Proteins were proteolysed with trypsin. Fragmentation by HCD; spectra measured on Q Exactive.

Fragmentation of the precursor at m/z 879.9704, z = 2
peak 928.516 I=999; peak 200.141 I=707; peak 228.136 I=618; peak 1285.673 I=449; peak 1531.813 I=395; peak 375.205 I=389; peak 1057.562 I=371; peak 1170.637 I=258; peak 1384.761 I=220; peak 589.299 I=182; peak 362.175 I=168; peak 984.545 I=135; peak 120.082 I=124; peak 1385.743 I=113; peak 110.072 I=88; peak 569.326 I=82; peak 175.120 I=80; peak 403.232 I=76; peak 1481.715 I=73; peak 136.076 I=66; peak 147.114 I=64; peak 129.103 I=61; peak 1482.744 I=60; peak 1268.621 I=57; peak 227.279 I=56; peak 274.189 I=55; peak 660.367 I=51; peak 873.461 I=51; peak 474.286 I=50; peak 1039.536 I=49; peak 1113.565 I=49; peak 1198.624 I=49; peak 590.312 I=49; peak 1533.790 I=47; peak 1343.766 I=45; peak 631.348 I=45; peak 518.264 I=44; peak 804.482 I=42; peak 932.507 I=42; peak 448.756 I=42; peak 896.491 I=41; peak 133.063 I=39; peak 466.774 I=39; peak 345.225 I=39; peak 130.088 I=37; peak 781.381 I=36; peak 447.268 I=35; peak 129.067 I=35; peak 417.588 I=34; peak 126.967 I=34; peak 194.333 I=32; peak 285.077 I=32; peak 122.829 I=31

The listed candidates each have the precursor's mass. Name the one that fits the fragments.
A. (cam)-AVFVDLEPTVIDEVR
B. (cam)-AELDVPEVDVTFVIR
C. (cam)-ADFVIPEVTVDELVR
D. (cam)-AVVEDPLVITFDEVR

Best fit: A
Matched ions (b and y): 14 for A, 2 for B, 4 for C and 7 for D.

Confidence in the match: good
Marked peaks:
175.120	y1
274.189	y2
403.232	y3
518.264	y4
631.348	y5
928.516	y8
1057.562	y9
1170.637	y10
1285.673	y11
1531.813	y13
129.067	b1
228.136	b2
375.205	b3
589.299	b5
1039.536	y9-H2O
200.141	a2
362.175	int(FVD)
120.082	F immonium